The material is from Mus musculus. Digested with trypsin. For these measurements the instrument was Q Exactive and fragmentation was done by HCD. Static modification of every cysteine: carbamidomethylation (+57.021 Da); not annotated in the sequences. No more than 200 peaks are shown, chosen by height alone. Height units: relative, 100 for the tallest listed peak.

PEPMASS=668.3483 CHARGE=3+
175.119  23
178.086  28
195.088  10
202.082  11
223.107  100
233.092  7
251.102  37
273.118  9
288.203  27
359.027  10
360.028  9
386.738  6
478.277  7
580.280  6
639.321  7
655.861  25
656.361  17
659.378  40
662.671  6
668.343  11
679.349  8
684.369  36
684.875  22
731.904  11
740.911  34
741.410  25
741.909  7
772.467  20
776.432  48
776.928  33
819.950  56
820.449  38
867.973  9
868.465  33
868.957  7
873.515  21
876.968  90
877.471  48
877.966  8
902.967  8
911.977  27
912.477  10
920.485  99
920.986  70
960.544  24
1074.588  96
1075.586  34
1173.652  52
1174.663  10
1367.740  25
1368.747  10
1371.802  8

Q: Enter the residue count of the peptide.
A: It has 17 residues.

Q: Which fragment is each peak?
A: 175.119: y1, 288.203: y2, 659.378: y4, 772.467: y5, 386.738: y5^2+, 873.515: y6, 960.544: y7, 1074.588: y8, 1173.652: y9, 655.861: y10^2+, 1367.740: y11, 684.369: y11^2+, 740.911: y12^2+, 776.432: y13^2+, 819.950: y14^2+, 876.968: y15^2+, 920.485: y16^2+, 251.102: b2, 731.904: y12-18^2+, 867.973: y15-18^2+, 868.465: y15-17^2+, 911.977: y16-17^2+, 233.092: b2-18, 223.107: a2, 662.671: precursor-17^3+, 668.343: precursor^3+, 195.088: internal GH, 202.082: internal SN, 273.118: internal NSA, 656.361: y10^2+ 13C, 684.875: y11^2+ 13C, 741.410: y12^2+ 13C, 741.909: y12^2+ 13C2, 776.928: y13^2+ 13C, 820.449: y14^2+ 13C, 877.471: y15^2+ 13C, 877.966: y15^2+ 13C2, 912.477: y16-17^2+ 13C, 920.986: y16^2+ 13C, 1075.586: y8 13C, 1174.663: y9 13C, 1368.747: y11 13C

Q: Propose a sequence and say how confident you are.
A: YSNSALGHVNSTIK[GG]ELR
Conf.: 0.99
Other candidates: n/a

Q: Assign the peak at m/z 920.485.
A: You are looking at y16^2+ at m/z 920.485, which corresponds to the last 16 residues (SNSALGHVNSTIKELR), charge 2+.

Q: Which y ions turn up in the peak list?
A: y1, y2, y4, y5, y6, y7, y8, y9, y10, y11, y12, y13, y14, y15 and y16.

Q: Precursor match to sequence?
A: Using the theoretical m/z of 668.3483, one obtains an error of -0.1 ppm.

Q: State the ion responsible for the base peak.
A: mz=223.107; ion=a2; description=the first 2 residues (YS), charge 1+, minus CO